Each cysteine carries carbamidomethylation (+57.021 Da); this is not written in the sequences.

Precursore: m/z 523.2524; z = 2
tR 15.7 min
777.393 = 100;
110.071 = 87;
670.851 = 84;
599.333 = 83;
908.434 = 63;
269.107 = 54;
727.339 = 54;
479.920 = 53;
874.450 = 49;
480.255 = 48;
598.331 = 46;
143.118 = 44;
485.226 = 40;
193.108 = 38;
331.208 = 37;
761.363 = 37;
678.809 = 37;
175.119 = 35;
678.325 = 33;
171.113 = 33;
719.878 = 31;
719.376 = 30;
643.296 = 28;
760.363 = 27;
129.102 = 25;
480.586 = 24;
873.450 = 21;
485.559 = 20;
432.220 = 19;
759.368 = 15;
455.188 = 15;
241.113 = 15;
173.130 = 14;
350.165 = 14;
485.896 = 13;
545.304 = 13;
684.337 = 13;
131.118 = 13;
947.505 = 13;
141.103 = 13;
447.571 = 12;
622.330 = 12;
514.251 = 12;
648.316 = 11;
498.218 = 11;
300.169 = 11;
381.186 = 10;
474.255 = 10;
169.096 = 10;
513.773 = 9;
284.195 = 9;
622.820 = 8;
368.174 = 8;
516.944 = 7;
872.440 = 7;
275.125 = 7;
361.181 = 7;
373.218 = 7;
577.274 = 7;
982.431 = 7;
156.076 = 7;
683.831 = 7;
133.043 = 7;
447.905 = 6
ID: HMVTMDGVR
Probability: 0.99
Mods: none
Molecular formula: C42H72N14O13S2
Theoretical neutral mass: 1044.4845 Da
Mass error: +5.5 ppm
Share of listed intensity explained: 29%
Backbone bonds with an ion: 6 of 8
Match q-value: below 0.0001
Species: Homo sapiens
Labelled peaks: {"y7": 777.39, "imm(H)": 110.07, "y8": 908.43, "b2": 269.11, "y3": 331.21, "y1": 175.12, "y6": 678.33, "y7-17": 760.36, "a2": 241.11, "b3-18": 350.17, "b3": 368.17, "y5": 577.27}

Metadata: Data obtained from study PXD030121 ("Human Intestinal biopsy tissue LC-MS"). This one is from Homo sapiens. Recorded for this sample: material: colon biopsy tissue; clinical group: severe ulcerative colitis; treatment: none (no infliximab history). The proteins were cleaved with trypsin. The instrument was Orbitrap Exploris 480, and the fragmentation method was HCD.